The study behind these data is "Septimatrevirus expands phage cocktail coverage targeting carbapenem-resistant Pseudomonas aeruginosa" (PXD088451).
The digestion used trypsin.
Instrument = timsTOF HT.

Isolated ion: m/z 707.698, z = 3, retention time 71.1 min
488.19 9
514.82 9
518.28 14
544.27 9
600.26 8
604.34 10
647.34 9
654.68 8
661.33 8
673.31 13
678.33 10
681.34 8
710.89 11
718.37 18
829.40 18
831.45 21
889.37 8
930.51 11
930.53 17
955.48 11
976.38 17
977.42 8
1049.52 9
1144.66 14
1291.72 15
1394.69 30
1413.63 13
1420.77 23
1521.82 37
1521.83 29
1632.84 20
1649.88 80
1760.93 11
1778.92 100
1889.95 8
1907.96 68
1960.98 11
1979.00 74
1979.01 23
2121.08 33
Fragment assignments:
518.28,y5
647.34,y6
718.37,y7
831.45,y8
930.53,y9
1144.66,y11
1291.72,y12
1420.77,y13
710.89,y13++
1521.82,y14
1649.88,y15
1778.92,y16
1907.96,y17
1979.00,y18
600.26,b6
977.42,b9
1632.84,y15-NH3
1760.93,y16-H2O
1889.95,y17-H2O
1960.98,y18-H2O
2121.08,p
Candidates, best first:
1. AAAEEQTEFTIVLAEAGDKK - confident, 99%
Molecular formula: C92H149N23O34 | Bond coverage: 13 of 19 | Neutral mass: 2120.072 Da